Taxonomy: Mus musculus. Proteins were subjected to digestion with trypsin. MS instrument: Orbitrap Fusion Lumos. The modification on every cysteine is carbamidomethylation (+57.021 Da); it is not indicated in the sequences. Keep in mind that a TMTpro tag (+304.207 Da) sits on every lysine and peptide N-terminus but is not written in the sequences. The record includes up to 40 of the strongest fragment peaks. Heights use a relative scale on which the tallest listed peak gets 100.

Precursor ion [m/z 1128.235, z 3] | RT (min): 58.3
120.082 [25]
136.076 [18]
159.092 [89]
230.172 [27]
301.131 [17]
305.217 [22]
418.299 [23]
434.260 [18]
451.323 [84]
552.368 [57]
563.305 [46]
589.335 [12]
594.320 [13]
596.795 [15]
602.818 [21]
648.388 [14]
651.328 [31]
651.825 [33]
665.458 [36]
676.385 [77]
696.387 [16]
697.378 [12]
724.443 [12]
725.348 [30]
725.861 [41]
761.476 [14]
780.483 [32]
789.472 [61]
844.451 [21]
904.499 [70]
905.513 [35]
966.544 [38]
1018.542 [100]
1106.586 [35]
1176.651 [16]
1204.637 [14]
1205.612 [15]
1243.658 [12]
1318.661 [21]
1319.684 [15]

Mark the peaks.
451.323 [y1 +K], 552.368 [y2 +T], 665.458 [y3 +L], 780.483 [y4 +D], 966.544 [y6 +GE], 1243.658 [y8 +NY], 434.260 [b1 +E], 563.305 [b2 +E], 676.385 [b3 +I], 789.472 [b4 +L], 904.499 [b5 +D], 1018.542 [b6 +N], 1204.637 [b7 +W], 1318.661 [b8 +N], 648.388 [a3], 761.476 [a4], 301.131 [int(NW)], 120.082 [imm. F], 136.076 [imm. Y], 159.092 [imm. W], 305.217 [cleaved tag]

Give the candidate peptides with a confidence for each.
EEILDNWNMFVGSQATNYGEDLTK
Conf.: 0.99

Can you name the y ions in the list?
y1, y2, y3, y4, y6 and y8.

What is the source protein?
Reticulocalbin-1 (Rcn1, Q05186), residues 297 to 320.

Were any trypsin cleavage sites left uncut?
None were missed.

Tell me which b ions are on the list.
b1, b2, b3, b4, b5, b6, b7 and b8.